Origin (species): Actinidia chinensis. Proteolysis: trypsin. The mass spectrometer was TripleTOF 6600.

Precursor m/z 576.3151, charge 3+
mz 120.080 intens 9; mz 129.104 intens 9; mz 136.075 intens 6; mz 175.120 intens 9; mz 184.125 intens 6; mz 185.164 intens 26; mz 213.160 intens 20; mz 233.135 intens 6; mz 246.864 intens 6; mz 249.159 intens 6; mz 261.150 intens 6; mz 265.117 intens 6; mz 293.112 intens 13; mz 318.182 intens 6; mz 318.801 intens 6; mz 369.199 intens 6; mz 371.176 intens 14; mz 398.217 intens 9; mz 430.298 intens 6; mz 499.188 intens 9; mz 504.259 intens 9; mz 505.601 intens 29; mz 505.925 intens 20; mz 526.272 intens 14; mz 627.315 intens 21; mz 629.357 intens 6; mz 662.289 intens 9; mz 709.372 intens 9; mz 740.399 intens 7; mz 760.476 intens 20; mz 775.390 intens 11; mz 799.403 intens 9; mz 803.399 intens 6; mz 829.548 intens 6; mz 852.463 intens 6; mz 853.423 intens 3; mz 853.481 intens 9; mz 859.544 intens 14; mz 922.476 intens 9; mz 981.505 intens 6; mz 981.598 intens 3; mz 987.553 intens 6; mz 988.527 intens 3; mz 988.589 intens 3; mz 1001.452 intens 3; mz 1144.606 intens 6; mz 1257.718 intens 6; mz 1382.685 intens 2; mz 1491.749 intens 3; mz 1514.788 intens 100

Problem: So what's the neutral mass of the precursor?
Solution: A neutral mass of 1725.923 Da follows from (m/z − 1.00728) × 3.

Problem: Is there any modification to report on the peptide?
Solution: Yes; carbamidomethylation on C4.

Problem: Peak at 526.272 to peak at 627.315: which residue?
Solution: The spacing comes out at 101.043. That corresponds to threonine (T), residue mass 101.048.

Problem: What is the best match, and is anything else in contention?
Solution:
- VLPC(+57.02)LYQLLTQNHK (99%)

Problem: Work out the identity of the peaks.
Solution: 398.217 -> y3, 526.272 -> y4, 627.315 -> y5, 740.399 -> y6, 853.481 -> y7, 1144.606 -> y9, 1257.718 -> y10, 629.357 -> y10^2, 709.372 -> y11^2, 1514.788 -> y12, 505.601 -> y12^3, 213.160 -> b2, 987.553 -> b8, 129.104 -> y1-H2O, 185.164 -> a2, 371.176 -> internal LPC(+57.02), 775.390 -> internal PC(+57.02)LYQL, 136.075 -> Y immonium